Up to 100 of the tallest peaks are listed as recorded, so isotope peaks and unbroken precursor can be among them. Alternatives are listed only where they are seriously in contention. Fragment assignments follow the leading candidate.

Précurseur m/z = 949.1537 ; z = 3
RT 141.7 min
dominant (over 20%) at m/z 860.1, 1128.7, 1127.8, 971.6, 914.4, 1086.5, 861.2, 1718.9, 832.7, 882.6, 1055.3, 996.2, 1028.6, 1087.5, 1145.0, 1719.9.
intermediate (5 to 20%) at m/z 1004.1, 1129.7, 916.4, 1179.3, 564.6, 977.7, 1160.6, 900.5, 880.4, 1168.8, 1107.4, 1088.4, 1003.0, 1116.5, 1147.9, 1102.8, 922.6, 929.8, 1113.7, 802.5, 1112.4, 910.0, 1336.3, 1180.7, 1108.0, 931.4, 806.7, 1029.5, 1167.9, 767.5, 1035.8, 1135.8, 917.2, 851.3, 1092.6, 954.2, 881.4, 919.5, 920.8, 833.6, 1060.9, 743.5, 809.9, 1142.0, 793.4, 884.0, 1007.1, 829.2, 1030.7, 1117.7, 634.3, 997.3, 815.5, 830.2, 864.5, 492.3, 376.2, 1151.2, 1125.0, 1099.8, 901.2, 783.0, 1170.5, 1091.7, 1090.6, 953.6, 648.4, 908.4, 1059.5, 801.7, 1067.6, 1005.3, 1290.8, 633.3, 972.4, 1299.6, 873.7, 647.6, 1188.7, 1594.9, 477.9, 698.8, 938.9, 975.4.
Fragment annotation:
900.5  y7
1086.5  y9 +N[+0.9840]A
783.0  y13 2+
1718.9  y15 +PG
860.1  y15 2+
743.5  b5
1028.6  b8 +IDG
1127.8  b9 +V
880.4  b15 2+
1112.4  b19 2+
1168.8  b20 2+ +I
1336.3  b23 2+ +DGY
953.6  b7-H2O
971.6  b7 or y8
1029.5  b8 isotope
1087.5  y9 isotope
1719.9  y15 isotope
Proposed peptides:
- [+229.1629]-VILTSIDGVPGSDYIN[+0.9840]ANYIDGYR - weak, 40%
- [+229.1629]-VILTSIDGVPGSDYINAN[+0.9840]YIDGYR - weak, 40%
- other - very weak, 20%
Taxon: Homo sapiens
Observed mass: 2844.439 Da

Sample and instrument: Taxon: Homo sapiens. The sample was digested using trypsin. Fragmentation: CID; instrument: Orbitrap Fusion. Fragment m/z values are accurate only to about 0.5.